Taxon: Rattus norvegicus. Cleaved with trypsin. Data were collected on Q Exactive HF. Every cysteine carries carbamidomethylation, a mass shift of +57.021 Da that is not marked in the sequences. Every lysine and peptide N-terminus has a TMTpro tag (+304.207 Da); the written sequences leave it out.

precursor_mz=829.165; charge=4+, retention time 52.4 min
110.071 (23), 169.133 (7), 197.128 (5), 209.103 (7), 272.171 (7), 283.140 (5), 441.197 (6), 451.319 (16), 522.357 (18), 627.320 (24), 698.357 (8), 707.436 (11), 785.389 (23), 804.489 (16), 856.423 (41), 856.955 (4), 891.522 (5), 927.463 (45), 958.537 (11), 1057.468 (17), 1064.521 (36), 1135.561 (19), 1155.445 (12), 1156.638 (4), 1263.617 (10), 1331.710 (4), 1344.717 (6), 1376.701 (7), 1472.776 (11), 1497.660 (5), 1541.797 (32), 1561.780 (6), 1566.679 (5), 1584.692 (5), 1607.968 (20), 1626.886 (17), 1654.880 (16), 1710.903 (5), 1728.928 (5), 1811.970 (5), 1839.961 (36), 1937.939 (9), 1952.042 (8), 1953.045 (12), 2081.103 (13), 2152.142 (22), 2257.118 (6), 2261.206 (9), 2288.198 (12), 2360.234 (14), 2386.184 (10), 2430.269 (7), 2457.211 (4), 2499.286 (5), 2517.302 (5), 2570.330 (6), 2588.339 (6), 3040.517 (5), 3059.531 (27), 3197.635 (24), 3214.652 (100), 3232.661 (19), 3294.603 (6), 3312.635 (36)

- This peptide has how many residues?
  The peptide has 29 residues.

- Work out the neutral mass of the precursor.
  3312.631 Da, i.e. (m/z − 1.00728) × 4.

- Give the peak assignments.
  110.071: imm. H, 209.103: internal AH, 272.171: y2, 627.320: y6, 698.357: y7, 785.389: y8, 856.423: y9, 927.463: y10, 958.537: b6, 1064.521: y11, 1135.561: y12, 1156.638: b8, 1263.617: y13, 1344.717: b10, 1376.701: y14, 1472.776: b11, 1541.797: b12-H3PO4, 1561.780: y16, 1654.880: b13-H3PO4, 1839.961: b15-H3PO4, 1937.939: b15, 1953.045: b16-H3PO4, 2081.103: b17-H3PO4, 2152.142: b18-H3PO4, 2360.234: b20-H3PO4, 2386.184: y24-H3PO4

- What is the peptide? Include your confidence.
  GRQPSQPTTSQS(+79.97)LGQLQAHAASAPGSNPR [98%]